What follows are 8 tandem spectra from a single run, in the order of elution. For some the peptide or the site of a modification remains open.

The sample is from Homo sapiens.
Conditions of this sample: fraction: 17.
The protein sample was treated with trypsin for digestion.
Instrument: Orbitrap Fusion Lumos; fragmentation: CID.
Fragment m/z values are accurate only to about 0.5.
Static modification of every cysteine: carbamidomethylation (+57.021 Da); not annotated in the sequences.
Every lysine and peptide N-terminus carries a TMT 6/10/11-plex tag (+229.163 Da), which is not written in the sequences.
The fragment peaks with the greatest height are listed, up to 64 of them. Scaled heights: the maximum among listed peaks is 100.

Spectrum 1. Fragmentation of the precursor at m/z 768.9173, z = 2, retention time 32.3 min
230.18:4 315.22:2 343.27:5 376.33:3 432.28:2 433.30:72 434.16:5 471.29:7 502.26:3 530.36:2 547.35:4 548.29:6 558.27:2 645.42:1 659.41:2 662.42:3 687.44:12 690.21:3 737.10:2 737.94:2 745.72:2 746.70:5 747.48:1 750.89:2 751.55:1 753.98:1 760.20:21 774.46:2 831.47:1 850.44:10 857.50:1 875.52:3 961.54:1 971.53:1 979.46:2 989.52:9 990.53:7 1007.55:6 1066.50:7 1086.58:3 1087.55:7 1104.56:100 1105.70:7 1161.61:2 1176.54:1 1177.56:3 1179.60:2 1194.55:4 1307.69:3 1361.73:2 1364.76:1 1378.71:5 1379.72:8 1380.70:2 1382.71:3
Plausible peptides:
* LQSESTNN(+0.98)GK (0.99)
Elemental formula: C58[13C]8H111N15[15N]2O24
Explained intensity: 81%
Fragment assignments: a1 315.22, b1 343.27, y1 376.33, y2 433.30, y2 isotope 434.16, b2 471.29, y3 548.29, b3 558.27, a4 659.41, y4 662.42, b4 687.44, p-H2O++ 760.20, b5 774.46, y6 850.44, b6-H2O 857.50, b6 875.52, b7-H2O 971.53, y7 979.46, b7 989.52, b7 isotope 990.53, y8 1066.50, b8-H2O 1086.58, b8-NH3 1087.55, b8 1104.56, b8 isotope 1105.70, b9 1161.61, y9-H2O 1176.54, y9-NH3 1177.56, y9 1194.55

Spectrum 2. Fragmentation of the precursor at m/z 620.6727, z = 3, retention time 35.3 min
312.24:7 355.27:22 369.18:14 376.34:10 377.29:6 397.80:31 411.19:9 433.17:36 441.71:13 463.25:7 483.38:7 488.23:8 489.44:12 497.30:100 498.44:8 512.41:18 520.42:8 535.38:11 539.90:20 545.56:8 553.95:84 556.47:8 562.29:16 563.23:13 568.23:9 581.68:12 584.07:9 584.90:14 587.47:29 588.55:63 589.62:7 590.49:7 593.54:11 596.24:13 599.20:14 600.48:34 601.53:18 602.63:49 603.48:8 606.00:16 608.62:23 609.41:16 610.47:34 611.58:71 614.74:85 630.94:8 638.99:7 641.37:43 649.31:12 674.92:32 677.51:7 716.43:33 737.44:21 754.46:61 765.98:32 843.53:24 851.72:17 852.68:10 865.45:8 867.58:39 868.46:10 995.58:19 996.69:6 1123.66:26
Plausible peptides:
* QGQGHGAQLLETVHR (0.99)
Elemental formula: C76[13C]4H131N26[15N]O24
Explained intensity: 58%
Fragment assignments: y2 312.24, b6++ 397.80, y3 411.19, b7++ 433.17, b8-H2O++ 488.23, b8++ 497.30, y4 512.41, b9++ 553.95, y10++ 562.29, b4 600.48, b10++ 610.47, p-H2O+++ 614.74, y11++ 630.94, y5 641.37, b11++ 674.92, b12-H2O++ 716.43, b5 737.44, y6 754.46, b13-H2O++ 765.98, b14++ 843.53, b7 865.45, y7 867.58, y7 isotope 868.46, y8 995.58, y8 isotope 996.69, y10 1123.66

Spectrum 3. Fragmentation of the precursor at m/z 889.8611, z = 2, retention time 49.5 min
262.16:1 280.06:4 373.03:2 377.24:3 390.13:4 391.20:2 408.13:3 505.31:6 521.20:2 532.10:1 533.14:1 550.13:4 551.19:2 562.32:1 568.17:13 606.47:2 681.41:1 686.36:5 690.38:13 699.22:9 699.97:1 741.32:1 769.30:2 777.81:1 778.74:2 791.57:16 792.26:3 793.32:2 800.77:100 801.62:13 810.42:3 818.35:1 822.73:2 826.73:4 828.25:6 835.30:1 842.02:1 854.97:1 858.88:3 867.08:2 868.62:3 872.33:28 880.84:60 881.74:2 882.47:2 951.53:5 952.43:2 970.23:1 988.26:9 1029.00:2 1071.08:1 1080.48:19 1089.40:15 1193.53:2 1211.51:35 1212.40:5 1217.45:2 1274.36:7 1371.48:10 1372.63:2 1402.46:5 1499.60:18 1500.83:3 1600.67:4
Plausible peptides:
* FQGQTCEMCQTC (0.99)
Elemental formula: C67[13C]4H112N19[15N]O25S4
Explained intensity: 58%
Fragment assignments: y2 280.06, b1 377.24, y3-H2O 390.13, y3 408.13, b2 505.31, y4-H2O 550.13, b3 562.32, y4 568.17, b4 690.38, y5 699.22, b5 791.57, y6 828.25, p-H2O++ 880.84, b6 951.53, b6 isotope 952.43, y7 988.26, b7 1080.48, y8 1089.40, b8-H2O 1193.53, b8 1211.51, b8 isotope 1212.40, y10 1274.36, b9 1371.48, b9 isotope 1372.63, y11 1402.46, b10 1499.60, b11 1600.67

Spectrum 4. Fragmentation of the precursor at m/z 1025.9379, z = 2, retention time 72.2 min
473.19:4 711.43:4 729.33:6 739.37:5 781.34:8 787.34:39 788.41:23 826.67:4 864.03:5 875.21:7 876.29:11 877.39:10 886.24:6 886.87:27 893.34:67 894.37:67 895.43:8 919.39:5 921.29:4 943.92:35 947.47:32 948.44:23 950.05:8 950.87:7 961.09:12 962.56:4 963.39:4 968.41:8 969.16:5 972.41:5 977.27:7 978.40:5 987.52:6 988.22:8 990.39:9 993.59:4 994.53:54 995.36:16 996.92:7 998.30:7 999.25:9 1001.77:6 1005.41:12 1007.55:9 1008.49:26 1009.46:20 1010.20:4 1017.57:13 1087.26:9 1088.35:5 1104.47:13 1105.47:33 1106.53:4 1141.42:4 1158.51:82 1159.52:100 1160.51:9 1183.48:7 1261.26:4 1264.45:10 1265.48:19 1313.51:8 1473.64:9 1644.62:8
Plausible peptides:
* AGDWQCPNPGCGNQNF (0.90)
Elemental formula: C83[13C]4H124N25[15N]O28S2
Explained intensity: 34%
Fragment assignments: b3 473.19, y6 739.37, b5 787.34, b5 isotope 788.41, y8-NH3 876.29, y8 893.34, a6 919.39, b6 947.47, b6 isotope 948.44, y9-NH3 990.39, y9 1007.55, y10 1104.47, b8-NH3 1141.42, b8 1158.51, y11 1264.45

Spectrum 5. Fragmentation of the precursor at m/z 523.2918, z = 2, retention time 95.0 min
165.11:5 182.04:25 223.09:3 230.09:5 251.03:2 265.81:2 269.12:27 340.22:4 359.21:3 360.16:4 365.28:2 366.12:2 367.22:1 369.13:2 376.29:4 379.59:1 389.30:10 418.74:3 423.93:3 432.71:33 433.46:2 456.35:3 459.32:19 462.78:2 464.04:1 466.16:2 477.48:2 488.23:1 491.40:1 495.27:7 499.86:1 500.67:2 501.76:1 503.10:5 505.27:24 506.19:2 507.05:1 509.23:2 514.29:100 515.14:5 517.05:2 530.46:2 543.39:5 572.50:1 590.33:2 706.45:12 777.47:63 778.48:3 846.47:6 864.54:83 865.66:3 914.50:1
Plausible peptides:
* LLSYASY (0.98)
Elemental formula: C47[13C]4H77N8[15N]O14
Explained intensity: 68%
Fragment assignments: y1-NH3 165.11, y1 182.04, y2-H2O 251.03, y2 269.12, y3 340.22, b2 456.35, p-H2O++ 514.29, b3 543.39, y5 590.33, b4 706.45, b5 777.47, b5 isotope 778.48, b6-H2O 846.47, b6 864.54, b6 isotope 865.66

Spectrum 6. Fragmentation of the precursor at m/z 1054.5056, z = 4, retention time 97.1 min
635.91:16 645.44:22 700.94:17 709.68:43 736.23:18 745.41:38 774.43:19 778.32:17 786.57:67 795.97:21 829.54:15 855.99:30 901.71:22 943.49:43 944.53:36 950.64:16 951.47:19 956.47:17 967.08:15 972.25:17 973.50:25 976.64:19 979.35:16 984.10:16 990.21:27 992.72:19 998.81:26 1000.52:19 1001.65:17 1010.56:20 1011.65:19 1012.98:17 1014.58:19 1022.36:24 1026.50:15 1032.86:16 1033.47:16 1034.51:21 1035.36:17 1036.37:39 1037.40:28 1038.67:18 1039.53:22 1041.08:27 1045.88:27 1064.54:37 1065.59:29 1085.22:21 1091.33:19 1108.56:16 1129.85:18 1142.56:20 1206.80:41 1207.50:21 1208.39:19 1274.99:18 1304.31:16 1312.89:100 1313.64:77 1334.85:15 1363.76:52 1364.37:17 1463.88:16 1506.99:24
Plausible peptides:
* IESYLN(+0.98)DHSEATPDSNGSALGDRFEGYDNPENLK picked at isotope +1 (0.35)
* IESYLNDHSEATPDSNGSALGDRFEGYDNPENLK picked at isotope +2 (0.30)
* anything else (0.35)
Either deamidation, or the instrument picked a heavier isotope.
Fragment assignments (first sequence): b9++ 645.44, b10++ 709.68, b11++ 745.41, b12++ 795.97, y5 829.54, y12++ 855.99, y6 943.49, b6 950.64, y20++ 1206.80, y22++ 1312.89, y26++ 1506.99

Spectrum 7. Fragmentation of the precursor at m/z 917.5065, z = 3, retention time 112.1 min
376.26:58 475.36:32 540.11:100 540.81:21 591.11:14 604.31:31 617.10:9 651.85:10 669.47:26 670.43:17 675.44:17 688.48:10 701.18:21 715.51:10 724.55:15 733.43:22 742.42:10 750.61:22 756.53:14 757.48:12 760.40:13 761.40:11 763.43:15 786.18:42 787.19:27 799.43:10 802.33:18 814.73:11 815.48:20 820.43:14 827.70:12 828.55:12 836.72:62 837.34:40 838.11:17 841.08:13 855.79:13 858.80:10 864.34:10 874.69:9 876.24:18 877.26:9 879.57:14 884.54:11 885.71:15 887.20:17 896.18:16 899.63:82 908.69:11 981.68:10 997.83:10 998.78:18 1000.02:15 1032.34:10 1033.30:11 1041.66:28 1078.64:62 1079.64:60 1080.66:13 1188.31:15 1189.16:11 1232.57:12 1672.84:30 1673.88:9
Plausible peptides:
* ISFPPSCPDAVVATPPGASPPVK picked at isotope +1 (0.99)
Elemental formula: C120[13C]8H203N27[15N]2O35S
Explained intensity: 39%
Fragment assignments: y1 376.26, y2 475.36, y9++ 540.11, y4 669.47, y12++ 675.44, b11++ 701.18, b12++ 750.61, y5 756.53, y14++ 760.40, b13++ 786.18, y6 or b14-H2O++ 827.70, b14++ 836.72, b15-H2O++ 876.24, y7 884.54, y8 981.68, b18++ 997.83, y9 1078.64

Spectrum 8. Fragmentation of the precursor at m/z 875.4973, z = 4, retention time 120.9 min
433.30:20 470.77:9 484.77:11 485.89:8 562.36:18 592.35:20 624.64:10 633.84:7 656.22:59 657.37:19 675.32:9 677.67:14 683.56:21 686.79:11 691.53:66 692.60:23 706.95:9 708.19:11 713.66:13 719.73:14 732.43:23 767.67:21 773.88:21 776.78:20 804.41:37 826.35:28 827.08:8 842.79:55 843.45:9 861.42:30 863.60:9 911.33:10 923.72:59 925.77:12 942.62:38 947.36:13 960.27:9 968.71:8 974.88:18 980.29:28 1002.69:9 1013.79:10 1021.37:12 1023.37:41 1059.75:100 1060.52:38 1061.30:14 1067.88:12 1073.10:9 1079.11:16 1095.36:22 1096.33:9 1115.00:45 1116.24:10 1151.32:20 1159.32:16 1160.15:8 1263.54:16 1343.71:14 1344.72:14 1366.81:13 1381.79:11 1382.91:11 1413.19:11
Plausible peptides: no reliable match